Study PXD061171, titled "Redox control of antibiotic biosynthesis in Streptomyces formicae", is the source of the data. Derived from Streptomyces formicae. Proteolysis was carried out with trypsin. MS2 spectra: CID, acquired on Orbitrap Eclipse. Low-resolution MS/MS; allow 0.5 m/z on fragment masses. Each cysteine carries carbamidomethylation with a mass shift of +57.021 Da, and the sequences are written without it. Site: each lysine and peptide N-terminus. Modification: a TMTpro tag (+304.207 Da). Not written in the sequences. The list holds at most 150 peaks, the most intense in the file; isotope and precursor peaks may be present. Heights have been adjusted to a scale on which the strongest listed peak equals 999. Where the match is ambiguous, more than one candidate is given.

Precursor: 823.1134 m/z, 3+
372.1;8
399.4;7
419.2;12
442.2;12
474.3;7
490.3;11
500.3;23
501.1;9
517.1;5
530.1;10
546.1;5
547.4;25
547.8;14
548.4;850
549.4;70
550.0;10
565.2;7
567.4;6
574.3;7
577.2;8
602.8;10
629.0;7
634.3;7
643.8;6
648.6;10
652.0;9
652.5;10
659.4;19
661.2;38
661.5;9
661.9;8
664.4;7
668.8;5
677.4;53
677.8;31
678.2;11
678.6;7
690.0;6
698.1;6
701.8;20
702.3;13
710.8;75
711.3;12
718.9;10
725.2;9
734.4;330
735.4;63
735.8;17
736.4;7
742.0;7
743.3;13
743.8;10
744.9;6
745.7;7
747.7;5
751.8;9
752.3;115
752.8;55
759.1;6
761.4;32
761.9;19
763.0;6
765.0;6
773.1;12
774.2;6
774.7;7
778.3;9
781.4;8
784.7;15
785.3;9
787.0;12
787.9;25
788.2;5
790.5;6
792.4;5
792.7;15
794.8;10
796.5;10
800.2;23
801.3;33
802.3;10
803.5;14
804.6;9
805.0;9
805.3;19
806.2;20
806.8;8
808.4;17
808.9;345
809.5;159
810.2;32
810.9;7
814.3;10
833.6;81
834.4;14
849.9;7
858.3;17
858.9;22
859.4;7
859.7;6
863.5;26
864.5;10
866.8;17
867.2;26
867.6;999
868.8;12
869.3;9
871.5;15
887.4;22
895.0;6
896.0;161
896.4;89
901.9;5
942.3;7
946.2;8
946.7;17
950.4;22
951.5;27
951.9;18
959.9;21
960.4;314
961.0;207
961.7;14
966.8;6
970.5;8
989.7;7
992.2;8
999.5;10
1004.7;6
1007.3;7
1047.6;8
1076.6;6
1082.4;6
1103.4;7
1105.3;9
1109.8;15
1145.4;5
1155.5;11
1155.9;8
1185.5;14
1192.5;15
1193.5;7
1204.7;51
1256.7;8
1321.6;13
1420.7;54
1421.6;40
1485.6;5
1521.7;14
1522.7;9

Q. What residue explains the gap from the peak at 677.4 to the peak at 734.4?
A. The peaks are 57.0 apart, matching glycine (G) with residue mass 57.0.

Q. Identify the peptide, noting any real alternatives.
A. NASSAGASGGQEVTLVGEPK (very high)

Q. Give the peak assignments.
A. y2 548.4; y3 677.4; y4 734.4; y5 833.6; y15 2+ 867.2; b7 863.5; b8 950.4; b13 1420.7; b13 2+ 710.8; b14 2+ 761.4; b16 2+ 867.6; b17 2+ 896.0; b18 2+ 960.4; b13-H2O 2+ 701.8; b14-H2O 2+ 752.3; b15-H2O 2+ 808.9; b18-H2O 2+ 951.5; y5 M+1 834.4; b7 M+1 864.5; b13 M+1 1421.6

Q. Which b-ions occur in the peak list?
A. b7, b8, b13, b14, b16, b17 and b18.

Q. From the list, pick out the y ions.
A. y2, y3, y4, y5 and y15.

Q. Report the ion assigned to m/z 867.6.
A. The ion at m/z 867.6 is b16 2+, corresponding to the first 16 residues (NASSAGASGGQEVTLV), charge 2+.

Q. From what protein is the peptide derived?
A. Uncharacterized protein (KY5_2738, A0A291Q8A8), residues 241 to 260.